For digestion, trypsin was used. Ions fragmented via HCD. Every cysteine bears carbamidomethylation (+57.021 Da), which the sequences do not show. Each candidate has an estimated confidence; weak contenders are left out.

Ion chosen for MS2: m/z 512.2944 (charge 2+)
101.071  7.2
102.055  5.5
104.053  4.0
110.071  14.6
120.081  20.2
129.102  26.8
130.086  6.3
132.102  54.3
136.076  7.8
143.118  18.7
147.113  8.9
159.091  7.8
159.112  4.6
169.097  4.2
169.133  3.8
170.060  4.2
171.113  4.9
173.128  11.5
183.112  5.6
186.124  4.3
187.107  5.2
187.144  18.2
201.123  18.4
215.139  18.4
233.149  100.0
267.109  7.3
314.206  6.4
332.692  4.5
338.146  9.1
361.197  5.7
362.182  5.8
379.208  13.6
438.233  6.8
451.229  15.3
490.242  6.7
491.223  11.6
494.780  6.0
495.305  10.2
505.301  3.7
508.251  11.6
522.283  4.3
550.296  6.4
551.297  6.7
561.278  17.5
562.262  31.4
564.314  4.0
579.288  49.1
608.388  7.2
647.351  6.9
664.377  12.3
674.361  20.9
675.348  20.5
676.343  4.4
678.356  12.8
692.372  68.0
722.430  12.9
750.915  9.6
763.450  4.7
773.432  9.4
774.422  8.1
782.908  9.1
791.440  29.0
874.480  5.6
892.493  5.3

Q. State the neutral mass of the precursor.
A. Applying (m/z − 1.00728) × 2 yields 1022.574 Da.

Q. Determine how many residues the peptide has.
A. 9 residues.

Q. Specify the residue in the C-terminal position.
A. Leucine or isoleucine, i.e. L/I.

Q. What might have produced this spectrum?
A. QLHEAIVTL
Probability: 0.99
Other contenders: n/a

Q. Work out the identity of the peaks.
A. y(2) = 233.149 | b(6) = 692.372 | y(1) = 132.102 | b(5) = 579.288 | b(5)-NH3 = 562.262 | b(7) = 791.440 | b(6)-H2O = 674.361 | b(6)-NH3 = 675.348 | y(2)-H2O = 215.139 | int VT = 201.123 | b(5)-H2O = 561.278 | int LHEA = 451.229 | immonium H = 110.071 | b(3) = 379.208 | a(6) = 664.377 | b(4) = 508.251 | b(4)-NH3 = 491.223 | int VT-CO = 173.128 | b(7)-H2O = 773.432 | int HEA = 338.146 | int HE = 267.109 | a(1) = 101.071 | b(8)-NH3(2+) = 438.233 | b(4)-H2O = 490.242 | a(5) = 551.297 | y(3)-H2O = 314.206 | b(3)-NH3 = 362.182 | b(3)-H2O = 361.197 | int VT-H2O = 183.112 | b(8)-H2O = 874.480 | immonium E = 102.055 | b(8) = 892.493 | a(7) = 763.450

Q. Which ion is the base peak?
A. Peak at m/z 233.149, assigned y(2): the last 2 residues (TL), charge 1+.

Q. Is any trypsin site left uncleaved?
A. It has none.

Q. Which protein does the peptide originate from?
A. Leucine-rich PPR motif-containing protein, mitochondrial (LRPPRC, P42704), residues 807 to 815.

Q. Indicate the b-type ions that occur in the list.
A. b3, b4, b5, b6, b7 and b8.